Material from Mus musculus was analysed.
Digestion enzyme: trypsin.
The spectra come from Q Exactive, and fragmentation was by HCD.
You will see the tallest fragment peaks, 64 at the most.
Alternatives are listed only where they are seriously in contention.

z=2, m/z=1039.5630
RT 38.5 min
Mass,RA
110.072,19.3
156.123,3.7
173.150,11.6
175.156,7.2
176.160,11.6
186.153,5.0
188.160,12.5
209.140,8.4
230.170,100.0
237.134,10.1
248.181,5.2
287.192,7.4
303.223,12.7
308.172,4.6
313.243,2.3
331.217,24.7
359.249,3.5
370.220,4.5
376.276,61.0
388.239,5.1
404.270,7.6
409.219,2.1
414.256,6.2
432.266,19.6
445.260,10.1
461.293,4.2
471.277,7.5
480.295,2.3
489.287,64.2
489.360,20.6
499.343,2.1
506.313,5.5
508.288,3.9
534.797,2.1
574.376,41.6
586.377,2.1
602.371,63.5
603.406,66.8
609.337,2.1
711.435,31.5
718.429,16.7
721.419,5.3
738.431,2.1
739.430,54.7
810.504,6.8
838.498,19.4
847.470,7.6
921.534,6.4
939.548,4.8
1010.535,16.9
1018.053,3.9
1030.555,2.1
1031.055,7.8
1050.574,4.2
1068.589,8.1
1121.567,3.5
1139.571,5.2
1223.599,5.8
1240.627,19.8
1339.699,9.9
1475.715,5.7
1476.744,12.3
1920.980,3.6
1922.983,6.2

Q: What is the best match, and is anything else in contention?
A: [TMT6plex]-TTGLHVTEYEDNLK[TMT6plex]
Estimated probability: 0.99
Could also be: none found

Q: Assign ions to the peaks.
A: imm. H (110.07), HV-CO internal (209.14), tag ion (230.17), HV internal (237.13), a_1 (303.22), GLH internal (308.17), b_1 (331.22), y_1-NH3 (359.25), y_1 (376.28), a_2 (404.27), TGLH internal (409.22), b_2-H2O (414.26), b_2 (432.27), a_3 (461.29), b_3-H2O (471.28), b_3 (489.29), y_2 (489.36), b_8++ (534.80), a_4 (574.38), y_3-NH3 (586.38), b_4 (602.37), y_3 (603.41), a_5 (711.44), y_4 (718.43), b_5-H2O (721.42), b_5 (739.43), a_6 (810.50), b_6 (838.50), y_5 (847.47), b_7-H2O (921.53), b_7 (939.55), y_6 (1010.54), precursor-H2O++ (1030.56), precursor-NH3++ (1031.06), b_8-H2O (1050.57), b_8 (1068.59), y_7-H2O (1121.57), y_7 (1139.57), y_8-NH3 (1223.60), y_8 (1240.63), y_9 (1339.70), b_11 (1475.72), y_10 (1476.74)

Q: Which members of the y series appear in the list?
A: y1, y2, y3, y4, y5, y6, y7, y8, y9 and y10.

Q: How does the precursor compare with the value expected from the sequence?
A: Expected m/z 1039.5621; deviation +0.8 ppm.